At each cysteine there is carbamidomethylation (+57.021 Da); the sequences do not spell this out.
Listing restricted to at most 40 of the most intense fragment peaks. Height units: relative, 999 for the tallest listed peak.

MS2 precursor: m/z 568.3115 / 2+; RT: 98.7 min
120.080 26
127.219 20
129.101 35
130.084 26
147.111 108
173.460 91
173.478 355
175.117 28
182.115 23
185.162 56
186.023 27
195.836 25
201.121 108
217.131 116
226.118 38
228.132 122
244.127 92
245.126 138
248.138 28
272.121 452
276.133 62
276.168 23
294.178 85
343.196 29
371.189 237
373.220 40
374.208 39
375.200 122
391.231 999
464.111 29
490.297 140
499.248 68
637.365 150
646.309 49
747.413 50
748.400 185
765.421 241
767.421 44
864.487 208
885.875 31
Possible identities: {"[+43.0058]-DIVQFVPFK": 0.90}
Modifications: carbamylation on the N-terminus
Molecular formula: C55H82N12O14
Calculated mass: 1134.6073 Da
Precursor error: +1.0 ppm
Bonds covered: 7 of 8
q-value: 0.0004
From protein: Copine-1 (H4Q32_023384, A0ABQ8MAD7)
Position in protein: 1489-1497
Neutral mass: 1134.608 Da
Ions assigned: 120.080 = imm F, 129.101 = y1-H2O, 130.084 = y1-NH3, 147.111 = y1, 217.131 = internal-PF-CO, 228.132 = internal-VQ, 244.127 = a2, 245.126 = internal-PF, 248.138 = internal-QF-CO, 272.121 = b2, 276.133 = internal-QF, 276.168 = y2-H2O, 294.178 = y2, 343.196 = a3, 371.189 = b3, 373.220 = y3-H2O, 374.208 = y3-NH3, 375.200 = internal-VQF, 391.231 = y3, 490.297 = y4, 499.248 = b4, 637.365 = y5, 646.309 = b5, 748.400 = y6-NH3, 765.421 = y6, 864.487 = y7

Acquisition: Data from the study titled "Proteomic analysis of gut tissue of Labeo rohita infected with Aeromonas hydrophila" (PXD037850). Organism: Labeo rohita. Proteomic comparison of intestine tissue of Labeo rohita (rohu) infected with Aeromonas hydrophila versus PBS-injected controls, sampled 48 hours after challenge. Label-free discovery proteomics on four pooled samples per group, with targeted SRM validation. Sample details: material: intestine tissue; treatment: vehicle (PBS injection); time: 48 hours post infection. The protease used was trypsin. The peptide ions were fragmented by HCD; the mass spectrometer was Orbitrap Fusion.